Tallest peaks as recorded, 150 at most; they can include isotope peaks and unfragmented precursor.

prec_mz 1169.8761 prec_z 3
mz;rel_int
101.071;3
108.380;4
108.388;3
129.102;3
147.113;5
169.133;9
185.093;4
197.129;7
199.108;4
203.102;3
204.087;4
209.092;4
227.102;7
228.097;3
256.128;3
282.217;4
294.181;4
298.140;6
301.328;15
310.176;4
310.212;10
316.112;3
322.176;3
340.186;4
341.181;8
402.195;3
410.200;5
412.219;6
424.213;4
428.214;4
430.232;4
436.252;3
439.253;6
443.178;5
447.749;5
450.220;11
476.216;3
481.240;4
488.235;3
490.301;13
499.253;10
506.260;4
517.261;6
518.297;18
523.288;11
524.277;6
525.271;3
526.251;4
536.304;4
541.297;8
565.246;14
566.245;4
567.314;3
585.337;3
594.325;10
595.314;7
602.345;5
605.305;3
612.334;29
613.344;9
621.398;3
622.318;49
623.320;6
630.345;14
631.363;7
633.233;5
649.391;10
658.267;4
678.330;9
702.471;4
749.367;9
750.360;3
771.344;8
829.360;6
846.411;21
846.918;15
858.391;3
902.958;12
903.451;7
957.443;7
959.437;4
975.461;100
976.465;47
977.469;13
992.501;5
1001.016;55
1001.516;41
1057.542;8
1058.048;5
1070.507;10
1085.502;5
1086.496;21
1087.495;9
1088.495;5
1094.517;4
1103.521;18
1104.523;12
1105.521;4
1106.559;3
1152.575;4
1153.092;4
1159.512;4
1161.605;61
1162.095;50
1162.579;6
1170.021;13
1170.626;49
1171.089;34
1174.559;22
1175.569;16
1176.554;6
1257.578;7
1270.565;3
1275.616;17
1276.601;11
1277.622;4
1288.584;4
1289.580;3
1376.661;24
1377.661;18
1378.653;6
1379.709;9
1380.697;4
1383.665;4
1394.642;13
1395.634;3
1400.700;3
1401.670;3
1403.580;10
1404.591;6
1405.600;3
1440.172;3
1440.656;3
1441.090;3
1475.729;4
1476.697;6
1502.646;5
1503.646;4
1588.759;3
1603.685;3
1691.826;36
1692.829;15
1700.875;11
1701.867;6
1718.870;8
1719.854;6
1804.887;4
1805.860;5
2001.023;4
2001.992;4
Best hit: GTSLASLPSEESQLSTEAEDVTTAQPEALDSTDK
How sure: strong, 90%
Mods: none
Chemical formula: C144H235N37O64
Precursor error: -5.9 ppm
Cleavages seen: 16 of 33
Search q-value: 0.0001
Source protein: Neurabin-1 (Ppp1r9a, H3BJD6)
Species: Mus musculus
Neutral mass: 3506.606 Da
Order not shown by the fragments: G1-A5, P8-L14, S15-T16, E17-D20, P26-E27, S31-D33
Marked peaks: 101.071 = imm. Q, 129.102 = y1-H2O, 147.113 = y1, 228.097 = b3-H2O, 298.140 = int(PEA), 316.112 = int(AED), 341.181 = b4-H2O, 402.195 = int(TTAQ), 412.219 = b5-H2O, 430.232 = b5, 443.178 = int(PSEE), 450.220 = y4, 488.235 = y9^2, 499.253 = b6-H2O, 517.261 = b6, 526.251 = int(PEALD), 565.246 = y5, 566.245 = y5 M+1, 612.334 = b7-H2O, 630.345 = b7, 658.267 = int(PSEESQ), 678.330 = y6, 749.367 = y7, 975.461 = y9, 976.465 = y9 M+1, 977.469 = y9 M+2, 1085.502 = y10-H2O, 1086.496 = y10-NH3, 1087.495 = y10-NH3 M+1, 1088.495 = y10-NH3 M+2, 1103.521 = y10, 1104.523 = y10 M+1, 1105.521 = y10 M+2, 1174.559 = y11, 1175.569 = y11 M+1, 1275.616 = y12, 1376.661 = y13, 1377.661 = y13 M+1, 1378.653 = y13 M+2, 1383.665 = b14-NH3, 1400.700 = b14, 1475.729 = y14, 1588.759 = b16
Another precursor seems to contribute: EPIPVLPTVHYNMGGIPTNYK [z=2] - 227.102 = b2, 310.176 = y2, 340.186 = b3, 622.318 = y5, 649.391 = b6, 1691.826 = y15, 2001.023 = y18

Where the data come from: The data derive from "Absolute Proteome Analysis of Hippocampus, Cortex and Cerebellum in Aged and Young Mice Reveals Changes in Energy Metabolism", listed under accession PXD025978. Organism(s): Mus musculus. The sample: strain: C57BL/10J; extract: SDS lysate, MED FASP LysC and trypsin digest. Peptides were produced with trypsin as the protease. The spectra come from Q Exactive HF, and fragmentation was by HCD.